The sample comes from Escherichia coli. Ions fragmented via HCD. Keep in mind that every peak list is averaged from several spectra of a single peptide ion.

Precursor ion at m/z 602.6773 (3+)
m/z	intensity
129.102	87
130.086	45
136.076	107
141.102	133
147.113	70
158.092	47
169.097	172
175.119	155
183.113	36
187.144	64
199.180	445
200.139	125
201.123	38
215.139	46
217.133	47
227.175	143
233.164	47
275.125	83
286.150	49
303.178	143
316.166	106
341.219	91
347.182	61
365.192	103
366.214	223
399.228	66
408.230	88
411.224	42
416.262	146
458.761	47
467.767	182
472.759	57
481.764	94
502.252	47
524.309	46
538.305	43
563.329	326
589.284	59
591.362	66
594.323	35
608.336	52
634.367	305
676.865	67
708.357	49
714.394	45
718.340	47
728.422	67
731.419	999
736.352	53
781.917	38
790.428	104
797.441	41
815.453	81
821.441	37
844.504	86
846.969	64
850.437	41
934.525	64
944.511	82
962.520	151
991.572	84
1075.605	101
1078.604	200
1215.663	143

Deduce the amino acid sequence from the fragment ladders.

The precursor m/z of 602.6773 at charge 3+ translates to a neutral mass of 1805.010 Da.

y series (read from the C-terminus; start 19.018, water plus a proton):
y1 175.119: +156.101 = R
y? 303.178: +128.059 = perhaps Q, or A + G (order unknown)
y? 416.262: +113.084 = L/I
y? 563.329: +147.067 = F
y? 634.367: +71.038 = A
y? 731.419: +97.052 = P
y? 844.504: +113.085 = L/I
y? 991.572: +147.068 = F
y? 1078.604: +87.032 = S
y? 1215.663: +137.059 = H
From the last y ion up to MH+: 590.35 = unidentified residues

The b ladder begins at 1.007 (a proton) and is read from the N-terminus:
b2 227.175: +226.168 = a mass that would fit L/I + L/I
b3 341.219: +114.044 = N
b5 591.362: +250.143 = perhaps H + L/I (order unknown)
b6 728.422: +137.060 = H
b7 815.453: +87.031 = S
b8 962.520: +147.067 = F
b9 1075.605: +113.085 = L/I

Combined: {226.168}N{250.143}HSFLPAFL{128.059}R. These steps give only the mass of each gap. L stands for leucine or isoleucine, which have the same mass.

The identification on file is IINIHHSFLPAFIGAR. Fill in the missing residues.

- II: calculated 226.168, observed 226.168
- IH: calculated 250.143, observed 250.143
- GA: calculated 128.059, observed 128.059
Calculated mass 1805.010 Da; observed 1805.010 Da.

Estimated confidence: confident, 99%
Marked peaks:
ion	m/z
y7	731.419
a2	199.180
y5	563.329
y6	634.367
y7^2	366.214
y10	1078.604
internal-PA	169.097
y1	175.119
b8	962.520
y4	416.262
y3	303.178
y11	1215.663
b2	227.175
internal-PA-CO	141.102
internal-PAF	316.166
y14^2	790.428
internal-NIH	365.192
b9	1075.605
b8^2	481.764
b3	341.219
b7^2	408.230
y8	844.504
y9	991.572
internal-HH	275.125
b8-H2O	944.511
b7	815.453
b6	728.422
y12^2	676.865
b5	591.362
a8	934.525
y15^2	846.969
b8-H2O^2	472.759
y11^2	608.336
y3-NH3	286.150
internal-NIHH	502.252
y1-NH3	158.092
y7-NH3	714.394
b9^2	538.305
b7-H2O	797.441
y14-NH3^2	781.917